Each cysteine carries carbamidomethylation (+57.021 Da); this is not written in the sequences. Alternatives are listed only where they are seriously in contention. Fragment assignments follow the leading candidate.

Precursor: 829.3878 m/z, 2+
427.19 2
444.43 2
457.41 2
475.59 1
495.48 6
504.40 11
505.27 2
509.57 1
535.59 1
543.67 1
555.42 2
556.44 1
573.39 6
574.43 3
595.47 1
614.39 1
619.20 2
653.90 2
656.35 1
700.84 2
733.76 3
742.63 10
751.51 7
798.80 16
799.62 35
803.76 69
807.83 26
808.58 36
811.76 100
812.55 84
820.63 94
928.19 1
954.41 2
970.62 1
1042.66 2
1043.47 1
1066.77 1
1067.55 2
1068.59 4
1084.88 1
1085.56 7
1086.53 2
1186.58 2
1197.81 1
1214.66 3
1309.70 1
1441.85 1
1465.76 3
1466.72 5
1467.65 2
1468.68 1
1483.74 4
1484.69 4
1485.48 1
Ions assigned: 444.43 y(3)+; 573.39 y(4)+; 504.40 y(7)++; 1085.56 b(8)+; 1214.66 b(9)+; 1483.74 b(11)+; 742.63 b(11)++; 495.48 y(7)-H2O++; 1068.59 b(8)-NH3+; 1465.76 b(11)-H2O+; 1466.72 b(11)-NH3+; 820.63 precursor-H2O++; 574.43 y(4)+ 13C; 1086.53 b(8)+ 13C; 1467.65 b(11)-NH3+ 13C; 1484.69 b(11)+ 13C
First choice: (+43.01)-TNYNDRYDEIRR [85%]
Mods: carbamylation on the N-terminus
Formula: C68H104N24O25
Calculated mass: 1656.7604 Da
Error: +0.4 ppm
Measured neutral mass: 1656.761 Da

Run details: Organisms in this study: Homo sapiens and Mus musculus. Protease for the digest: trypsin. The fragment scans are low resolution (about ±0.5 m/z).